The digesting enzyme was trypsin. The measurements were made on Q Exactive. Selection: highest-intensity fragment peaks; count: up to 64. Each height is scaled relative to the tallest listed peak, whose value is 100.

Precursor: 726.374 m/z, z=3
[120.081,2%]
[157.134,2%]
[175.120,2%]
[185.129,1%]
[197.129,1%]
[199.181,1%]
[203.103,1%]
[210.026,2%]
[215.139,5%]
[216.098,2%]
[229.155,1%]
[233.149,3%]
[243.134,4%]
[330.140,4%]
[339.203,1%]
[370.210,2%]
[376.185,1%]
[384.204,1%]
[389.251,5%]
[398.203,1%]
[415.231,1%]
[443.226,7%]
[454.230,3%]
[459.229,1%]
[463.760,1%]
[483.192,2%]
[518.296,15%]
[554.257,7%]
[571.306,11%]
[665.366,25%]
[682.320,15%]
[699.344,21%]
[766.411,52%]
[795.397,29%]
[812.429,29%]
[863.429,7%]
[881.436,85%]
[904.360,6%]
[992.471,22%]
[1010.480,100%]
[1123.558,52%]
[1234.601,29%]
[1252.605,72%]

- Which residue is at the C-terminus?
  The residue is arginine (R).

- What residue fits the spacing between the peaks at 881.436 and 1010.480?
  It works out to 129.044, which fits glutamate (E) (residue mass 129.043).

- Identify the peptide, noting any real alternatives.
    TNNIQQIIEIEDTFETLR | almost certain

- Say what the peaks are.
  120.081: Imm-F | 175.120: y1+ | 197.129: int TL-H2O | 215.139: int TL | 216.098: b2+ | 243.134: int IE | 330.140: b3+ | 370.210: int IQQ | 389.251: y3+ | 415.231: a4+ | 443.226: b4+ | 518.296: y4+ | 554.257: b5-NH3+ | 665.366: y5+ | 682.320: b6-NH3+ | 699.344: b6+ | 766.411: y6+ | 795.397: b7-NH3+ | 812.429: b7+ | 863.429: y7-H2O+ | 881.436: y7+ | 992.471: y8-H2O+ | 1010.480: y8+ | 1123.558: y9+ | 1234.601: y10-H2O+ | 1252.605: y10+